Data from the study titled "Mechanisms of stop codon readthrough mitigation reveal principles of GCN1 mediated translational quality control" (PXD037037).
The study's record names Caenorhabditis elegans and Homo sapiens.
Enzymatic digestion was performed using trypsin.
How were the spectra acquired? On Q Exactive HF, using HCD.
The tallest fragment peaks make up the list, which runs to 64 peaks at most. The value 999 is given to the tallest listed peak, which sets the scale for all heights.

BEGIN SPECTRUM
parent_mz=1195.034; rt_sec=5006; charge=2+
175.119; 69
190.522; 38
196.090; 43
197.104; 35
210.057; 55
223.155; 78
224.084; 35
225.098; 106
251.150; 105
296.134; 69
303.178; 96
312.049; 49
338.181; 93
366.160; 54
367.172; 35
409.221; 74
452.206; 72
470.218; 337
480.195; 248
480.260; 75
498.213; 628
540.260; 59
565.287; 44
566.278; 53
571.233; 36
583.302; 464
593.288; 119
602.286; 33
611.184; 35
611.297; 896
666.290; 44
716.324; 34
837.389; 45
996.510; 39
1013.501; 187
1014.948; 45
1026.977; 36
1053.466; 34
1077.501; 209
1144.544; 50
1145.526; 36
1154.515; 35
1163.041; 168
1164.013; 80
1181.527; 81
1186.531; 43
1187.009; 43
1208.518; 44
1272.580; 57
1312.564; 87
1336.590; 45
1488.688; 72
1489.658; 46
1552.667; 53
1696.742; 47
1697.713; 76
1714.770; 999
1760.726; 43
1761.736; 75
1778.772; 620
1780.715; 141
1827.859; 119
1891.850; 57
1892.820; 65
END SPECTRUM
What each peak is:
175.119 → y1
303.178 → y2
666.290 → y5
1077.501 → y9
1336.590 → y11
1552.667 → y13
1778.772 → y15
1891.850 → y16
1014.948 → y17++
498.213 → b5
611.297 → b6
837.389 → b8
1053.466 → b10
1181.527 → b11
1312.564 → b12
602.286 → y5-CH4SO
1013.501 → y9-CH4SO
1144.544 → y10-CH4SO
1714.770 → y15-CH4SO
1761.736 → y15-NH3
1827.859 → y16-CH4SO
593.288 → b6-H2O
470.218 → a5
583.302 → a6
1186.531 → p-NH3++
197.104 → internal SH-CO
223.155 → internal HL-CO
225.098 → internal SH
251.150 → internal HL
296.134 → internal ASH
338.181 → internal SHL
367.172 → internal AASH
409.221 → internal ASHL
571.233 → internal PESEQ
Call: MAASHLPESEQMPSLNSM[Oxidation]EQR, 99%
Chemical formula: C96H157N29O36S3
Monoisotopic mass: 2388.0508 Da
Explained intensity: 76%
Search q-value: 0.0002
Source protein: Vitellogenin-2 (vit-2, P05690)
Residues: 77-97
Organism: Caenorhabditis elegans
Neutral mass: 2388.053 Da